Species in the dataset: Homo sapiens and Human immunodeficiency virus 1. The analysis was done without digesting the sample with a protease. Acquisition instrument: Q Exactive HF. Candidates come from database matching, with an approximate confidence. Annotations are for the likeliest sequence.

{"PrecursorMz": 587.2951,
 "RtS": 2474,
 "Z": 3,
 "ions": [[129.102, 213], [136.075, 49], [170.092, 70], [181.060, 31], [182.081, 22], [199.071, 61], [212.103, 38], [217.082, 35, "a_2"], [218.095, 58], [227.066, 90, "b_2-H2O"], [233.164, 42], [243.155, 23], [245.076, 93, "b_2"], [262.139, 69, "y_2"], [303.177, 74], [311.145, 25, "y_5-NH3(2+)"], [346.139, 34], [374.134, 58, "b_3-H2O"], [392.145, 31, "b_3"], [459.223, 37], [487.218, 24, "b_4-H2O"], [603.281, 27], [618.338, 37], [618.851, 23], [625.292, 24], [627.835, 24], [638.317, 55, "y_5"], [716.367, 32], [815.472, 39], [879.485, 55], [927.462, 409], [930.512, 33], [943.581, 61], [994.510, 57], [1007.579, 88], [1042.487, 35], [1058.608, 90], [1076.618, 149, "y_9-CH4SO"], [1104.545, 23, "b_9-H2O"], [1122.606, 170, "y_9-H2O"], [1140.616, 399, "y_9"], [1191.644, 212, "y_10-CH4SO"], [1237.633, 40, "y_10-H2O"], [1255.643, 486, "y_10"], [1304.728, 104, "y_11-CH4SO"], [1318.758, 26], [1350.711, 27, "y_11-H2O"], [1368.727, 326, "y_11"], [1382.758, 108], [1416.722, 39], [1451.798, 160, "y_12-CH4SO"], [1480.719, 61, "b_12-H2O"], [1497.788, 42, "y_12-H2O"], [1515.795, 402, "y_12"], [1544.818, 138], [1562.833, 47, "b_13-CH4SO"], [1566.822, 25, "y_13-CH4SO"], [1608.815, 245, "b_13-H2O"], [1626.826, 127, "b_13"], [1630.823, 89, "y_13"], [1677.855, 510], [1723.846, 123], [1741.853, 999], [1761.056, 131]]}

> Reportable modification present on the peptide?
Yes, this peptide has oxidation on M11.

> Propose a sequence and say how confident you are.
EDFLDARFKTM[+15.9949]KKD
Confidence in the match: 0.99
Alternatives: none

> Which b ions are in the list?
b2, b3 and b13.

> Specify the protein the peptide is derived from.
Leucyl-cystinyl aminopeptidase (LNPEP, Q9UIQ6, Homo sapiens), residues 509 to 522.